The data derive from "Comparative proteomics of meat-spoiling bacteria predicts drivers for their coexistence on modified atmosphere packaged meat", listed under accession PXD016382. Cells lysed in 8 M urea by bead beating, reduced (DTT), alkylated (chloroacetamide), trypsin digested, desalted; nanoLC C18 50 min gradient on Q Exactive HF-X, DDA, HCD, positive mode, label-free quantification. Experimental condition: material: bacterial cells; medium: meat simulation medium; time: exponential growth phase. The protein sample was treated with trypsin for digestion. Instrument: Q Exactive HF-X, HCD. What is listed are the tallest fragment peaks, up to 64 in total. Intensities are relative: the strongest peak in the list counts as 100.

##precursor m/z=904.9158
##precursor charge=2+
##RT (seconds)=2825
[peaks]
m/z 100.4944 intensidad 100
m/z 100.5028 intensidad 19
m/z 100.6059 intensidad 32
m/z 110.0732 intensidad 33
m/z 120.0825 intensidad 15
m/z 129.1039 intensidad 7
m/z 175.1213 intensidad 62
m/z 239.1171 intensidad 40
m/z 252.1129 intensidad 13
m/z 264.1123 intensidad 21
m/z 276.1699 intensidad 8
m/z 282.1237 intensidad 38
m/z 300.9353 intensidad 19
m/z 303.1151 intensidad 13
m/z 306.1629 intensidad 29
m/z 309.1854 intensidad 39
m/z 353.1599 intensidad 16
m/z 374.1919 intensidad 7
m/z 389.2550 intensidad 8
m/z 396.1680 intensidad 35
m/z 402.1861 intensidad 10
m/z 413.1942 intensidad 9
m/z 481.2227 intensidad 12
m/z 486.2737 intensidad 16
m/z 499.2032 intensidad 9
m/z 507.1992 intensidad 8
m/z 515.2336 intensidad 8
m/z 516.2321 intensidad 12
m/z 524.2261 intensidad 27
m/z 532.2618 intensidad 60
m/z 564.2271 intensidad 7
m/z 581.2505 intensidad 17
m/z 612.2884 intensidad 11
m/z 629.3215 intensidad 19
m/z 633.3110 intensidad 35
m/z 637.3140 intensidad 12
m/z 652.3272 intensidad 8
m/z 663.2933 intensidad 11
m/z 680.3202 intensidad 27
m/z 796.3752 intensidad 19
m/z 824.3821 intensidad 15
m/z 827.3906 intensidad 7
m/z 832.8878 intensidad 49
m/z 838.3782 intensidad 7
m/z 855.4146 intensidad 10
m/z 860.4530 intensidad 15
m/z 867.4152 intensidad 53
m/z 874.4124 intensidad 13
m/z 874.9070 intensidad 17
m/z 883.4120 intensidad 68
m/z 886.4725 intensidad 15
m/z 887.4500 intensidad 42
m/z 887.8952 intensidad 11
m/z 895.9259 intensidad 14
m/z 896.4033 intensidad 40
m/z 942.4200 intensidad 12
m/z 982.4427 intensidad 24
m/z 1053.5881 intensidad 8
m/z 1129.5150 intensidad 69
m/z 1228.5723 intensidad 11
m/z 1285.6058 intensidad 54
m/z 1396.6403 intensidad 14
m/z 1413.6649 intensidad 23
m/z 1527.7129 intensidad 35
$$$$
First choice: [+43.0058]-THNQGVFDAYTPEMR
How sure: fairly confident
Modified residues: carbamylation on the N-terminus; Monoisotopic mass: 1807.7948 Da; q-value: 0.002; Measured neutral mass: 1807.817 Da; Stretches of unproven order: P12-E13
What each peak is:
ion	m/z
immonium H	110.0732
immonium F	120.0825
y1	175.1213
int HN	252.1129
b2-H2O	264.1123
b2	282.1237
y2	306.1629
b3	396.1680
b4-NH3	507.1992
y4-NH3	515.2336
b4	524.2261
y4	532.2618
b5-NH3	564.2271
b5	581.2505
y5	633.3110
a6	652.3272
b6-NH3	663.2933
b6	680.3202
y6	796.3752
y14-NH3 2+	824.3821
b7	827.3906
y14 2+	832.8878
y7	867.4152
p-NH3 2+	896.4033
b8	942.4200
y8	982.4427
y9	1129.5150
y10	1228.5723
y11	1285.6058
y12-NH3	1396.6403
y12	1413.6649
y13	1527.7129